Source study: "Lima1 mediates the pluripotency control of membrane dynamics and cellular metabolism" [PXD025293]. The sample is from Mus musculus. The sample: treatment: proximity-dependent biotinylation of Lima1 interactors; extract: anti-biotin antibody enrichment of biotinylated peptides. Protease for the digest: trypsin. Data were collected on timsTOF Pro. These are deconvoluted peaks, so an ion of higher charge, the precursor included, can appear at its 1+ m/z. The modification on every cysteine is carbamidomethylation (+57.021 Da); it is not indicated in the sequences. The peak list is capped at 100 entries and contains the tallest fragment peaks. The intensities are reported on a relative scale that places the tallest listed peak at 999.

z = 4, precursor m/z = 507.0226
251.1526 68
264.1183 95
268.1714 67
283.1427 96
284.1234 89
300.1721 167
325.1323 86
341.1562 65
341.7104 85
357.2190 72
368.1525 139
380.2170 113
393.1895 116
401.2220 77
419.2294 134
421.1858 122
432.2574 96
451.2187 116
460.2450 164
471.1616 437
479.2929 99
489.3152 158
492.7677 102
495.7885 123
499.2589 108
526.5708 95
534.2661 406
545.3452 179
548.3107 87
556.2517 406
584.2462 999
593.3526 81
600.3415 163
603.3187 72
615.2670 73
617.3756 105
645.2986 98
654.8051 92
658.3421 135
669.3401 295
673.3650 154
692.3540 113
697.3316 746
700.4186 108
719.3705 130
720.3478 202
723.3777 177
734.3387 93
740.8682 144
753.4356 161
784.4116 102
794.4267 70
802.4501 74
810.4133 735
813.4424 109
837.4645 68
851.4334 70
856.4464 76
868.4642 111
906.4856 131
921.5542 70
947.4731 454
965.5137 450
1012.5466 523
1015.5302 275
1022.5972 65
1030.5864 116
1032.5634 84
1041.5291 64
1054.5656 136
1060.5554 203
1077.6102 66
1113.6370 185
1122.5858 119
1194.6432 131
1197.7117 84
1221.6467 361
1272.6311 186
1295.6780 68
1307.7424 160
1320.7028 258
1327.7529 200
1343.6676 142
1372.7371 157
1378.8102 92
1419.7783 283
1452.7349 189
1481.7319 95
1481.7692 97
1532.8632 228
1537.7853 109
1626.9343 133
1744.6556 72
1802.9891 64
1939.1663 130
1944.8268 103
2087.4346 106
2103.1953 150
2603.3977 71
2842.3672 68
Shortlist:
* HDW[+31.9898]LILHIPDAHLWVK	probable, 85%
Modifications: dioxidation on W3; Chemical formula: C97H141N25O23; Monoisotopic mass: 2024.0632 Da; Cleavages seen: 11 of 15; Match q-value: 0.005; Source protein: Small ribosomal subunit protein mS29 (Dap3, Q9ER88); Protein positions: 141-156; Species: Mus musculus
Marked peaks:
432.2574	y3
545.3452	y4
341.7104	y5++
753.4356	y6
868.4642	y7
965.5137	y8
471.1616	b3
584.2462	b4
697.3316	b5
810.4133	b6
947.4731	b7
1060.5554	b8
1272.6311	b10
1343.6676	b11
740.8682	b12++
851.4334	y7-NH3
556.2517	a4
1032.5634	a8
284.1234	internal-PDA
534.2661	internal-PDAHL
720.3478	internal-PDAHLW